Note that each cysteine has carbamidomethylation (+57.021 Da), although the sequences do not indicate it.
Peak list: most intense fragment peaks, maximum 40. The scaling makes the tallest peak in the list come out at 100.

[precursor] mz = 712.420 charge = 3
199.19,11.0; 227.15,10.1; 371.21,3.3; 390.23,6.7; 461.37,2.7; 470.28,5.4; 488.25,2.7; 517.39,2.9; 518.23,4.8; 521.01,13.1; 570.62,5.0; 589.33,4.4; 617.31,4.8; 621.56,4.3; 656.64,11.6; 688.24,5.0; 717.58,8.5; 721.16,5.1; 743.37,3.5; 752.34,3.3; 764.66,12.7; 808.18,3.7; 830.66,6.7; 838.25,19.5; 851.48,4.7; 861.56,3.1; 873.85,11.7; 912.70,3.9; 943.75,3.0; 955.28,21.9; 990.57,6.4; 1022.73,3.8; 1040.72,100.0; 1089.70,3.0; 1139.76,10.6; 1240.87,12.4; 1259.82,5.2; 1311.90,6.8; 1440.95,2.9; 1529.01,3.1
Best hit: LLYAFSEATVPLLTVITRK (very likely, 85%) / LLYAYAEATVPLLTVITRK (long shot, 10%)
Another sequence also explains some of the peaks.
Monoisotopic mass: 2134.2402 Da; Intensity explained: 79%; Neutral mass: 2134.238 Da
Fragment annotation for the first candidate:
199.19,11.0 = a2; 227.15,10.1 = b2; 371.21,3.3 = unknown; 390.23,6.7 = b3; 461.37,2.7 = b4; 470.28,5.4 = unknown; 488.25,2.7 = unknown; 517.39,2.9 = y4; 518.23,4.8 = unknown; 521.01,13.1 = y9 2+; 570.62,5.0 = y10 2+; 589.33,4.4 = unknown; 617.31,4.8 = unknown; 621.56,4.3 = unknown; 656.64,11.6 = y12 2+; 688.24,5.0 = unknown; 717.58,8.5 = y6; 721.16,5.1 = y13 2+; 743.37,3.5 = unknown; 752.34,3.3 = unknown; 764.66,12.7 = y14 2+; 808.18,3.7 = unknown; 830.66,6.7 = y7; 838.25,19.5 = y15 2+; 851.48,4.7 = unknown; 861.56,3.1 = unknown; 873.85,11.7 = y16 2+; 912.70,3.9 = unknown; 943.75,3.0 = y8; 955.28,21.9 = y17 2+; 990.57,6.4 = unknown; 1022.73,3.8 = y9-H2O; 1040.72,100.0 = y9; 1089.70,3.0 = unknown; 1139.76,10.6 = y10; 1240.87,12.4 = y11; 1259.82,5.2 = unknown; 1311.90,6.8 = y12; 1440.95,2.9 = y13; 1529.01,3.1 = unknown

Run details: Conditions of this sample: run type: fraction series; organism: Candidatus Nanohaloarchaeum antarcticus with Halorubrum lacusprofundi (enrichment co-culture); material: cells (whole cell protein extract); extract: SDS-PAGE gel slice, in-gel trypsin digest; fraction: gel slice 52-95 kDa. The enzyme used for digestion was trypsin. Run on Orbitrap Fusion Lumos. Fragment masses are of low resolution, good to about 0.5 m/z.